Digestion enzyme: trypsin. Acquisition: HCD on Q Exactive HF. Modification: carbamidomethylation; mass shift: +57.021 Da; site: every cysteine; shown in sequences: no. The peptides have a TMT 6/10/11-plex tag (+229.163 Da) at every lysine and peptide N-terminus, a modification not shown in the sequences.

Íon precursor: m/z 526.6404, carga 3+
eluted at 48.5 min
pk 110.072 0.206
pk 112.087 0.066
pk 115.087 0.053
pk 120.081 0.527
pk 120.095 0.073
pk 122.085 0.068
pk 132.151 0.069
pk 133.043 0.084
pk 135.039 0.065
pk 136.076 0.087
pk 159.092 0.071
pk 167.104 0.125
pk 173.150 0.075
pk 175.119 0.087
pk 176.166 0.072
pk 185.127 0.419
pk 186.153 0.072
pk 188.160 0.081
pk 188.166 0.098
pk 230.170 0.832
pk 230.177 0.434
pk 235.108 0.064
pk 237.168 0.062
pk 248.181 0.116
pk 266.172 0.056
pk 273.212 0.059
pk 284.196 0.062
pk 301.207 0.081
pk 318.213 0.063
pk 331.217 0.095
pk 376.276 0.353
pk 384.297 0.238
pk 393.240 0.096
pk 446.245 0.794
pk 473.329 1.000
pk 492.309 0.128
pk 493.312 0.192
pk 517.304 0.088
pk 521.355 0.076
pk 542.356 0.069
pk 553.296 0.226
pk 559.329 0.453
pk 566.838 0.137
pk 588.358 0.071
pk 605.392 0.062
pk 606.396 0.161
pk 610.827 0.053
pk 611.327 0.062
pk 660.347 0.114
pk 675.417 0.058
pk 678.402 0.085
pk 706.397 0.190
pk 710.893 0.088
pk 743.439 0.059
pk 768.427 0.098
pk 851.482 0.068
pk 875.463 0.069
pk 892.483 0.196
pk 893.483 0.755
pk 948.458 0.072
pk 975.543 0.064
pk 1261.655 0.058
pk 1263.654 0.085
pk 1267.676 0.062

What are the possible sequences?
TDLFQRDPK, 0.99

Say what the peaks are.
473.329  y(2)
230.170  tag ion
446.245  b(2)
120.081  imm. F
559.329  b(3)
376.276  y(1)
553.296  b(7)^2+
706.397  b(4)
566.838  y(7)^2+
331.217  b(1)
678.402  a(4)
588.358  y(3)
112.087  imm. R-NH3
237.168  y(2)^2+